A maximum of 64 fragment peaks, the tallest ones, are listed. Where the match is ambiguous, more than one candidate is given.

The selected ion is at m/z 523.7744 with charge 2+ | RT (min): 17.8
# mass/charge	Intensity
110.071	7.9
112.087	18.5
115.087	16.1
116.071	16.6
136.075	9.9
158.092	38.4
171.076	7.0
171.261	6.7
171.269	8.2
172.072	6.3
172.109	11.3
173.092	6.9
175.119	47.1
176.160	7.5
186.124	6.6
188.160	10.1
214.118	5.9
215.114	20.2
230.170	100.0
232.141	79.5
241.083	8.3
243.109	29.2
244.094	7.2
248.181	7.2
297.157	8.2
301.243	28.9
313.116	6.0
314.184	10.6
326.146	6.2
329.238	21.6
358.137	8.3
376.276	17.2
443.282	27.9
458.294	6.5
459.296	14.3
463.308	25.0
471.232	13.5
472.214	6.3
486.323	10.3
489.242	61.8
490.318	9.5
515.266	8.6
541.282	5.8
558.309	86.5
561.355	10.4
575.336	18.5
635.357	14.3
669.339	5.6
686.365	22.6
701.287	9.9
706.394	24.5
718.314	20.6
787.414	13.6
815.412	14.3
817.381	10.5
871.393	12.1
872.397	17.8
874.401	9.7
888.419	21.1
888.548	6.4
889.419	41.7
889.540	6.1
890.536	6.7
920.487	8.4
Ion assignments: 175.119: y1, 232.141: y2, 489.242: y4, 718.314: y6, 329.238: b1, 443.282: b2, 558.309: b3, 686.365: b4, 815.412: b5, 158.092: y1-NH3, 215.114: y2-NH3, 471.232: y4-H2O, 472.214: y4-NH3, 701.287: y6-NH3, 541.282: b3-NH3, 669.339: b4-NH3, 301.243: a1, 787.414: a5, 515.266: precursor-NH3++, 244.094: int(DQ), 358.137: int(NDQ), 112.087: Imm-R-NH3, 230.170: tag ion
Interpretation: [TMT6plex]-VNDQEGR 0.99
Bonds covered: 6 of 6
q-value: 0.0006
Protein: Histone acetyltransferase KAT8 (KAT8, Q9H7Z6)
Protein positions: 80-86

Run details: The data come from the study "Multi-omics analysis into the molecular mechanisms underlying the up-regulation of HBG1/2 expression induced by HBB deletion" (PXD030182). The sample comes from Homo sapiens. Sample details: strain: HUDEP2; material: cells; mixed conditions: wild type and HBB knockout. Digest: trypsin. Note that the data were acquired on LTQ Orbitrap with HCD fragmentation.